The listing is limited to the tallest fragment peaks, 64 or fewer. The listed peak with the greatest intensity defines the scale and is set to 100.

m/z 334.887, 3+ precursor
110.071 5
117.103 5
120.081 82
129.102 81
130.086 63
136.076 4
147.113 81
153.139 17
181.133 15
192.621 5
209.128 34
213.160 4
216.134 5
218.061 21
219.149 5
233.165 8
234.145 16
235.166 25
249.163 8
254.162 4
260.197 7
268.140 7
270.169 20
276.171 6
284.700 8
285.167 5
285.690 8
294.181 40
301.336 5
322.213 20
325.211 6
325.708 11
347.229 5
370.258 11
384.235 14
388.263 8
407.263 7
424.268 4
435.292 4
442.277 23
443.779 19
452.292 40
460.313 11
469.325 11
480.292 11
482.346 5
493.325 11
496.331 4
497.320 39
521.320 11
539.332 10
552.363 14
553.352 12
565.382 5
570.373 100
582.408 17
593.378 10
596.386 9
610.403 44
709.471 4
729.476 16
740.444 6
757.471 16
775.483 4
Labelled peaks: 120.081 -> imm(F), 129.102 -> y1-18, 147.113 -> y1, 130.086 -> y1-17, 294.181 -> y2, 452.292 -> y7(2+), 497.320 -> b4, 443.779 -> y7-17(2+), 384.235 -> b3, 469.325 -> a4, 480.292 -> b4-17, 596.386 -> b5, 388.263 -> y6(2+), 249.163 -> b4(2+), 407.263 -> y3, 276.171 -> y2-18, 192.621 -> b3(2+), 482.346 -> int. RIVI, 709.471 -> b6
Hits:
1. VQRIVIFK - 0.99
Mods: none
Chemical formula: C48H83N13O10
Monoisotopic mass: 1001.6386 Da
Backbone bonds with an ion: 7 of 7
Protein's organism: Mus musculus
Order not fixed by the main ion series: none

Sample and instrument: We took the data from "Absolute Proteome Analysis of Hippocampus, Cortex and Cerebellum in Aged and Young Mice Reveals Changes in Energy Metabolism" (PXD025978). Species of origin: Mus musculus. Experimental condition: strain: C57BL/10J; extract: SDS lysate, MED FASP LysC and trypsin digest. Protein digestion was performed with trypsin. Spectra from Q Exactive HF, fragmentation method HCD.